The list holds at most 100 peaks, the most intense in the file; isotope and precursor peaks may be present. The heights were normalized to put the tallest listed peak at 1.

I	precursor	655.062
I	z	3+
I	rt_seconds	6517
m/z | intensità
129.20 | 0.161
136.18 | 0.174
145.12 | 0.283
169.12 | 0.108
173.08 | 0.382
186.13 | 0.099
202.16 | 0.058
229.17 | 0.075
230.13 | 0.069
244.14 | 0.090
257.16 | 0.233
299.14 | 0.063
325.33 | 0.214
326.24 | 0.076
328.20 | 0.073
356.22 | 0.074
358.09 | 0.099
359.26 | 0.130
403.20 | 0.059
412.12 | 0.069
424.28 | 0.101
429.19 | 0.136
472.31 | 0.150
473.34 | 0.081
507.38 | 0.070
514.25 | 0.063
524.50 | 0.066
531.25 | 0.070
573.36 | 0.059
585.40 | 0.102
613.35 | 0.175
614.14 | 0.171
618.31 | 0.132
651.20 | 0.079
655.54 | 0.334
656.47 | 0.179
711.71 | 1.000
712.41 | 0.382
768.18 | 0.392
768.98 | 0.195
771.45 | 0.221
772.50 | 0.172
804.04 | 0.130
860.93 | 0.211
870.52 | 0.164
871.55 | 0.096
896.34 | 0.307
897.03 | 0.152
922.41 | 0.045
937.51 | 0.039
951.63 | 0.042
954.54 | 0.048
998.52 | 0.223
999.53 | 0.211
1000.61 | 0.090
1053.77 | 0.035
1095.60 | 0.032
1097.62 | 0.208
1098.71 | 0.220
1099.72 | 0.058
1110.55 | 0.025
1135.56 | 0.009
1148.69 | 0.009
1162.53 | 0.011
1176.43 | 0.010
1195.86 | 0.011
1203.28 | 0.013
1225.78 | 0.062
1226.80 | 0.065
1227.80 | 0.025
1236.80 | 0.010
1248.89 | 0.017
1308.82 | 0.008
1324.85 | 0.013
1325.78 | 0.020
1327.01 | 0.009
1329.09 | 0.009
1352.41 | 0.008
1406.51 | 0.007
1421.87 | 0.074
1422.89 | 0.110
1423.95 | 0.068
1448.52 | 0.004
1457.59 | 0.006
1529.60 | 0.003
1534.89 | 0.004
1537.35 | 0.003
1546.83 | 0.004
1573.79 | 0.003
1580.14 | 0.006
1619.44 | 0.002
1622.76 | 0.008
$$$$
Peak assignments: y3 +ALR 359.26 | y4 +L 472.31 | y5 +I 585.40 | y7 +DA 771.45 | y8 +V 870.52 | y9 +Q 998.52 | y10 +V 1097.62 | y11 +K 1225.78 | y11^2 613.35 | y12 +V 1324.85 | y13 +P 1421.87 | y13^2 711.71 | y14^2 +L 768.18 | y16^2 +NA 860.93 | y17^2 +A 896.34 | b2 +TA 173.08 | b3 +A 244.14 | b4 +N 358.09 | b5 +A 429.19 | b5-17 412.12 | a2 145.12 | a6 514.25 | y8 isotope 871.55
Likeliest peptide: TAANALPVKVQVDAILALR (99%)
Mods: none
Molecular formula: C88H155N25O25
Monoisotopic mass: 1962.1626 Da
Intensity explained: 47%
Backbone bonds with an ion: 14 of 18
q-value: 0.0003
Source protein: Vitellogenin 5 precursor (vtg5, A0A8M1N6R0)
Protein positions: 505-523

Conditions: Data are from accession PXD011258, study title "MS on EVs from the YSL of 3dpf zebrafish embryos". This sample is of Danio rerio origin. Conditions of this sample: material: extracellular vesicles. Proteins were subjected to digestion with trypsin. Mass spectrometer LTQ Orbitrap, fragmentation HCD. MS2 resolution: low (0.5 m/z tolerance).